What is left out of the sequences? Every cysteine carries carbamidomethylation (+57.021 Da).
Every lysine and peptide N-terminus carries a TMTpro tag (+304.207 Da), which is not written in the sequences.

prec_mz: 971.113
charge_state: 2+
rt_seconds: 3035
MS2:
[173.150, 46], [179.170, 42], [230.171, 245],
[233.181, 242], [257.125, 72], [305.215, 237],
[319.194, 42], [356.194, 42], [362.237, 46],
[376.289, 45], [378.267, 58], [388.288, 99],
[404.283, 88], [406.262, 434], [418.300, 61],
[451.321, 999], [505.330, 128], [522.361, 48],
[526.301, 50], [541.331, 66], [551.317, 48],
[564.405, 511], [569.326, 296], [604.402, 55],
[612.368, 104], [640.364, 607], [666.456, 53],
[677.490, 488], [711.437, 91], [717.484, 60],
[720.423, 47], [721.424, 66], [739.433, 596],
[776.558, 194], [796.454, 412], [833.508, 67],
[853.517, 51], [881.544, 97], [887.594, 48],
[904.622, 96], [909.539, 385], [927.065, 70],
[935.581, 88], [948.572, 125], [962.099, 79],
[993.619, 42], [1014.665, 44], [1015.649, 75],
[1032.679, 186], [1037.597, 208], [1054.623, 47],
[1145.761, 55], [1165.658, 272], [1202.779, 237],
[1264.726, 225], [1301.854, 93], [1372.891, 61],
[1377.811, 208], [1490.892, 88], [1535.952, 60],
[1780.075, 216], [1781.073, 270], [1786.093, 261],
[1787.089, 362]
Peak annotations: 451.321 y1 +K; 564.405 y2 +L; 677.490 y3 +L; 776.558 y4 +V; 904.622 y5 +Q; 1032.679 y6 +Q; 1145.761 y7 +I; 1202.779 y8 +G; 1301.854 y9 +V; 1372.891 y10 +A; 1535.952 y11 +Y; 406.262 b1 +T; 569.326 b2 +Y; 640.364 b3 +A; 739.433 b4 +V; 796.454 b5 +G; 909.539 b6 +I; 1037.597 b7 +Q; 1165.658 b8 +Q; 1264.726 b9 +V; 1377.811 b10 +L; 1490.892 b11 +L; 887.594 y5-17; 1015.649 y6-17; 551.317 b2-18; 721.424 b4-18; 378.267 a1; 541.331 a2; 612.368 a3; 711.437 a4; 881.544 a6; 962.099 parent-18^2; 257.125 int. QQ; 356.194 int. QQV; 305.215 tag ion
Putative peptide: TYAVGIQQVLLK (highly likely, 90%)
Mods: only the fixed ones
Bond coverage: 11 of 11
Organism: Homo sapiens
Neutral mass: 1940.211 Da
Order not shown by the fragments: none

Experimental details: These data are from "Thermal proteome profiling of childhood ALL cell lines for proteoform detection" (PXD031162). The sample material stems from Homo sapiens. Conditions of this sample: material: cells; health: childhood B cell precursor acute lymphoblastic leukemia; extract: soluble protein after heat treatment; fraction: 57. Protein digestion was performed with trypsin. The measurements used Q Exactive HF as the mass spectrometer and HCD for fragmentation.